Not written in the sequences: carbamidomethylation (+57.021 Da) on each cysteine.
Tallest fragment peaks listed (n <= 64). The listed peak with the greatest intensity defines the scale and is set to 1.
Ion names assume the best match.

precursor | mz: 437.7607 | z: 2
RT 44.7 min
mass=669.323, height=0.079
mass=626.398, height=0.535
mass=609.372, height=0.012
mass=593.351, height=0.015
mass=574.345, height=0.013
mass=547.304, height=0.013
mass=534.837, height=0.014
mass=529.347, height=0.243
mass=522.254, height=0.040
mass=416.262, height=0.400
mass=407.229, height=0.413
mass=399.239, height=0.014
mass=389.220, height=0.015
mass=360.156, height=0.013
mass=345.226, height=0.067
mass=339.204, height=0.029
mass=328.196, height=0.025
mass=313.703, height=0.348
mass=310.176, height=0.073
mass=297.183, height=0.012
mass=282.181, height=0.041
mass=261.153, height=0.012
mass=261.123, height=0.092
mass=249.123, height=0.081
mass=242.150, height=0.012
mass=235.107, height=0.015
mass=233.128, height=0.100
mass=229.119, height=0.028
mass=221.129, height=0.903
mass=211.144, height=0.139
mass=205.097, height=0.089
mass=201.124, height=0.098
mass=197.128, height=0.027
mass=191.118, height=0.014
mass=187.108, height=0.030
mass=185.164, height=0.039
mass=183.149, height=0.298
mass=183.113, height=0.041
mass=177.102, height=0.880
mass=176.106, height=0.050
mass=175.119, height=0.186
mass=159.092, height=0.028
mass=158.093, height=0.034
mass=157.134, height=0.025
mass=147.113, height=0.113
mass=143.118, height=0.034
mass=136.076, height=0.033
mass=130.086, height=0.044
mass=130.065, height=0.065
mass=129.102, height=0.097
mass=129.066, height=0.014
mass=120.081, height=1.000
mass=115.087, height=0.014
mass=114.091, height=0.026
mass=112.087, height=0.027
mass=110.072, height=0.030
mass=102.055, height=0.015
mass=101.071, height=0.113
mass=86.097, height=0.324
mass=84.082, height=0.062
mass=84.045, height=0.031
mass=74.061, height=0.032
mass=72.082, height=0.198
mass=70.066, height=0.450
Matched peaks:
175.119,y1 +R
345.226,y3 +GI
416.262,y4 +A
529.347,y5 +L
626.398,y6 +P
313.703,y6++
249.123,b2 +TF
158.093,y1-NH3
328.196,y3-NH3
399.239,y4-NH3
609.372,y6-NH3
74.061,a1
221.129,a2
101.071,int(AG-CO)
129.066,int(AG)
183.149,int(PL-CO)
211.144,int(PL)
242.150,int(LAG)
282.181,int(PLA)
339.204,int(PLAG)
70.066,immonium P
86.097,immonium L/I
112.087,immonium R-NH3
120.081,immonium F
Likeliest peptide: TFPLAGIR (0.99)
Mods: none; Mass error: -0.4 ppm; Intensity explained: 64%; Protein match: Formyl-CoA transferase (FRAAL3480, Q0RK36); Residues: 2-9; Organism: Frankia alni; Order not shown by the fragments: T1-F2, G6-I7

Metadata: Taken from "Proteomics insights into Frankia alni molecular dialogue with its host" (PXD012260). The biological material was derived from Frankia alni ACN14a. Recorded for this sample: strain: ACN14a. Protein digestion was performed with trypsin. MS used: Q Exactive.